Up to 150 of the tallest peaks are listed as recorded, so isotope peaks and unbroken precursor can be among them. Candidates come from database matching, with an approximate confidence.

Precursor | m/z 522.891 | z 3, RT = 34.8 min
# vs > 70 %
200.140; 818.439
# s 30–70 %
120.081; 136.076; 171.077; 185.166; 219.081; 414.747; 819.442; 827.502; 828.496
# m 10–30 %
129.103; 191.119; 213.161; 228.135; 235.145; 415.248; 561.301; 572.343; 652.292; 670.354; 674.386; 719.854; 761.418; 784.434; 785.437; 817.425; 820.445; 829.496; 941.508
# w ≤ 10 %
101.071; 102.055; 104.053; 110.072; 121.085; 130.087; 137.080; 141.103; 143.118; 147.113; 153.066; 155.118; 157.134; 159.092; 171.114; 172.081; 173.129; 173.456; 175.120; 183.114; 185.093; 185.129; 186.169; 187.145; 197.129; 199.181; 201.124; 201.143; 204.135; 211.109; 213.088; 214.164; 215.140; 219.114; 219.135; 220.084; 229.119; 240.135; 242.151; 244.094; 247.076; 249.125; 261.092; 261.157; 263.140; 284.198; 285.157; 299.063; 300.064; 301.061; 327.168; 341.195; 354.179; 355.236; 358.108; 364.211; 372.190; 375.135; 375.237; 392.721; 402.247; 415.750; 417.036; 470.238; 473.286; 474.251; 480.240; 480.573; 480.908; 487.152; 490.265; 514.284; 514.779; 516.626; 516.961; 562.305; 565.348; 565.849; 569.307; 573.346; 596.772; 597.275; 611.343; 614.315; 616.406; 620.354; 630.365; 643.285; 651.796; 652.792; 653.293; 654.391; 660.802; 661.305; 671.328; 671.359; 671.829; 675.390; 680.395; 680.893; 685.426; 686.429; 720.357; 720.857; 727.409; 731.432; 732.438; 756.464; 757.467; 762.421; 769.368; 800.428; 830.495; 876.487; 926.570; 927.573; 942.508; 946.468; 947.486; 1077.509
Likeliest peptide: DMQDMEFTVEHGK (99%)
Molecular formula: C65H99N17O24S2 | Cleavages seen: 11 of 12 | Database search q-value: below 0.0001 | Precursor neutral mass: 1565.651 Da | Stretches of unproven order: D1-M2
Fragment annotation: 147.11: y1; 204.14: y2; 341.20: y3; 470.24: y4; 569.31: y5; 285.16: y5++; 670.35: y6; 817.43: y7; 946.47: y8; 1077.51: y9; 596.77: y10++; 660.80: y11++; 247.08: b2; 375.14: b3; 129.10: y1-H2O; 130.09: y1-NH3; 327.17: y6-NH3++; 651.80: y11-H2O++; 652.29: y11-NH3++; 358.11: b3-NH3; 219.08: a2; 101.07: imm(Q); 102.06: imm(E); 104.05: imm(M); 110.07: imm(H); 120.08: imm(F); 121.09: imm(F) isotope; 220.08: a2 isotope; 597.28: y10++ isotope; 652.79: y11-NH3++ isotope; 653.29: y11-NH3++ 2nd isotope; 661.31: y11++ isotope; 671.36: y6 isotope
Probable second peptide in the scan: NLGSIADLSR, 2+, precursor 523.29. Ions: 175.12: y1; 228.14: b2; 372.19: b4; 375.24: y3; 490.27: y4; 561.30: y5; 674.39: y6; 761.42: y7; 818.44: y8

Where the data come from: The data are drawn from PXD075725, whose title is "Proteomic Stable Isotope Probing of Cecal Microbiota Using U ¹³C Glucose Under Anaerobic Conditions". The sample: organism: mouse cecal microbiota; treatment: 100% U-13C glucose labelling; medium: deoxygenated M9 medium with 0.3 g/L sodium thioglycolate; setting: anaerobic incubation. Protease for the digest: trypsin. Acquisition: HCD on Orbitrap Fusion Lumos.